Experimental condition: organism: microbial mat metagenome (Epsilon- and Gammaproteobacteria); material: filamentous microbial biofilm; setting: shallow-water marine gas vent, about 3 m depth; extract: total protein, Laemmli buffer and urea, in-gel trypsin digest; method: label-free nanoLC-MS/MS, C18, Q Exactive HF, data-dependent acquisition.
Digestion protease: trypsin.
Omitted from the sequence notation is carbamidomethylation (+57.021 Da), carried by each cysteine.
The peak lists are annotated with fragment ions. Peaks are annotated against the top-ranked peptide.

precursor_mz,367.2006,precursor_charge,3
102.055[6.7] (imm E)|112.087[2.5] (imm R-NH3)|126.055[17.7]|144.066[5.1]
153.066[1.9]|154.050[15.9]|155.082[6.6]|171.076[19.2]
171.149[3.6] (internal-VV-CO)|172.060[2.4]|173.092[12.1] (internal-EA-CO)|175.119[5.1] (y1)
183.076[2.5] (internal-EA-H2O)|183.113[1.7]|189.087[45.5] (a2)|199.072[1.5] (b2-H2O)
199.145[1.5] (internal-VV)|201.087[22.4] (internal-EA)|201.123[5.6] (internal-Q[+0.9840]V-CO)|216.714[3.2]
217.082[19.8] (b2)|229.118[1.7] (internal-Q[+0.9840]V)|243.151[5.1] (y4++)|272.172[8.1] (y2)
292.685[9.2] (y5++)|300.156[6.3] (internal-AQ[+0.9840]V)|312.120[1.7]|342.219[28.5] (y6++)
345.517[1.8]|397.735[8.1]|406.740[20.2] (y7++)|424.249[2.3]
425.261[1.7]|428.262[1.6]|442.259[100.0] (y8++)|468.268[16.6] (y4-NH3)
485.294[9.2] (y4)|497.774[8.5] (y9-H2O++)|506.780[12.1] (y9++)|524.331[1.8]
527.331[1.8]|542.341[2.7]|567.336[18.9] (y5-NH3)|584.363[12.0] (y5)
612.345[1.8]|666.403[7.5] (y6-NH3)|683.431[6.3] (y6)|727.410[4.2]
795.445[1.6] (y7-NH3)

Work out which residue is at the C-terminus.
R, arginine.

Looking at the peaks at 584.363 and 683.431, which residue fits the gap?
The peaks are 99.068 apart, matching valine (V) with residue mass 99.068.

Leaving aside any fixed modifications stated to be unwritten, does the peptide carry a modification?
Yes. Modification entry: deamidation on Q4.

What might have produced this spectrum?
SEAQ[+0.9840]VVGRPR (confidence 0.99)